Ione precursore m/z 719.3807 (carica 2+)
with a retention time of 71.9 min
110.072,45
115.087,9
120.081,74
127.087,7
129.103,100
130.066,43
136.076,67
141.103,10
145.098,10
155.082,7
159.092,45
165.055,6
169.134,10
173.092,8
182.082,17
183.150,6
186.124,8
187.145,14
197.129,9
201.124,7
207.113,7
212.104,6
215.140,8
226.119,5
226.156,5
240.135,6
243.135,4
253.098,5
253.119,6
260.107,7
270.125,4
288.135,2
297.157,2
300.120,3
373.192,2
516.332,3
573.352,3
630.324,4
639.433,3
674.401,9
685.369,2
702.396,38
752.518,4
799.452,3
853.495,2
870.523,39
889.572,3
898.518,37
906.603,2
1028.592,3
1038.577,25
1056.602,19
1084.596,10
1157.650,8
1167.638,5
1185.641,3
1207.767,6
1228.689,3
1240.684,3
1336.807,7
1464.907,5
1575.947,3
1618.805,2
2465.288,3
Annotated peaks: 120.081 -> immonium F | 136.076 -> immonium Y | 159.092 -> immonium W | 870.523 -> a8+ | 702.396 -> b6+ | 898.518 -> b8+ | 1056.602 -> a9+ | 182.082 -> y1+ | 1084.596 -> b9+ | 674.401 -> a6+ | 1157.650 -> a10+ | 253.119 -> y2+ | 1167.638 -> b10-H2O+ | 573.352 -> b5+ | 799.452 -> b7+ | 516.332 -> b4+ | 1185.641 -> b10+ | 685.369 -> b6-NH3+
Proposed sequence: RLFVGEPVWTAY - 99%
Modified residues: none
Precursor error: +1.1 ppm
Backbone bonds with an ion: 8 of 11
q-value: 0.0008
Organism: Homo sapiens
Observed mass: 1436.747 Da

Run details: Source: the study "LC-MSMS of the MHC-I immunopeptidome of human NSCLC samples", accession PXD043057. The sample material stems from Homo sapiens. Enzyme field: none; sample not digested. Acquired on orbitrap.